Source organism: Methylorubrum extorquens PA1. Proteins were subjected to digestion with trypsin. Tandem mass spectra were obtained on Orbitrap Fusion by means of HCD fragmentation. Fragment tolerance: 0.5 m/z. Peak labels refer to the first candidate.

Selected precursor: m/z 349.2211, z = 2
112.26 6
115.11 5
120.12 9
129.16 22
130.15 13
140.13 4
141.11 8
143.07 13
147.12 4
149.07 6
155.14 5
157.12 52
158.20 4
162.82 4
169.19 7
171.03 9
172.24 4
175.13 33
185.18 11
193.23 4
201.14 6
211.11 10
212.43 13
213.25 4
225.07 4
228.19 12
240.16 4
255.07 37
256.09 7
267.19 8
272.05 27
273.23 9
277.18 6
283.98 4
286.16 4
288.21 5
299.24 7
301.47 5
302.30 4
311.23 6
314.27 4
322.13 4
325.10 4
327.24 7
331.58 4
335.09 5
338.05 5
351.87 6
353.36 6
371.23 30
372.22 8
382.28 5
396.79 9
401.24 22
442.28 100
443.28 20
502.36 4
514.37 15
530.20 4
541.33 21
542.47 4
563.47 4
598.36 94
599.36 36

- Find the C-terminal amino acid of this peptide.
  Arginine, written R.

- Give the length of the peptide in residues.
  7 residues.

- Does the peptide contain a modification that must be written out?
  No modifications to list.

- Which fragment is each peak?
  {"y1 +R": 175.13, "y2 +P": 272.05, "y3 +V": 371.23, "y4 +A": 442.28, "y5 +V": 541.33, "y6 +G": 598.36, "b2 +VG": 157.12, "b4 +VA": 327.24, "a2": 129.16, "a3": 228.19, "y3+i": 372.22, "y4+i": 443.28, "y5+i": 542.47, "y6+i": 599.36}

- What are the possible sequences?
  #1 VGVAVPR	0.99